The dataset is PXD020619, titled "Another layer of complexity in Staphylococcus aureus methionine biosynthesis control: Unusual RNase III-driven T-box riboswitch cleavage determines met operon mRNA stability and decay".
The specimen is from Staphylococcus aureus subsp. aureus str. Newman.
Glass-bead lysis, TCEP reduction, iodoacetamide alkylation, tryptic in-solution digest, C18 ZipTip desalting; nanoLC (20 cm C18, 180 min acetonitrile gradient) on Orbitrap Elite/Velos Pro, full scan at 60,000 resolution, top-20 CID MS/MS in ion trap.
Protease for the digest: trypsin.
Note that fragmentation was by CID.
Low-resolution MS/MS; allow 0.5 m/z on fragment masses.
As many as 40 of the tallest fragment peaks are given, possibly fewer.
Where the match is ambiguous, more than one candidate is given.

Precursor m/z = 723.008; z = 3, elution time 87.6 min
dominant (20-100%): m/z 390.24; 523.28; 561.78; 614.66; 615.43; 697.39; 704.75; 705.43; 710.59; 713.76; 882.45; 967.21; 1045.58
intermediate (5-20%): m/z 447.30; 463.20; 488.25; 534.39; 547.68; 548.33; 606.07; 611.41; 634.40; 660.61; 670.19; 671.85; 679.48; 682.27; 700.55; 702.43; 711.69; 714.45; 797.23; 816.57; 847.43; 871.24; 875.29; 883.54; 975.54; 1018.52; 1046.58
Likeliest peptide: FSC(cam)KPVQQFYGQYDIMR, probability 0.99
Elemental formula: C98H143N25O27S2
Theoretical neutral mass: 2166.0027 Da
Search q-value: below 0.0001
Protein: Transcription-repair-coupling factor (mfd, Q99WA0)
Organism: Staphylococcus aureus
Observed mass: 2166.002 Da
Residues the ladder does not order: F1-S2, C3-Q7, D14-R17
Assigned peaks: b(8)²⁺ at 488.25 | b(4) or y(8)²⁺ at 523.28 | y(4) at 534.39 | b(9)²⁺ at 561.78 | b(10)-H2O²⁺ at 634.40 | b(11)²⁺ at 671.85 | y(5) at 697.39 | b(7) at 847.43 | y(7) at 882.45 | y(7) isotope at 883.54 | y(15)²⁺ at 967.21 | b(8) at 975.54 | y(8) at 1045.58 | y(8) isotope at 1046.58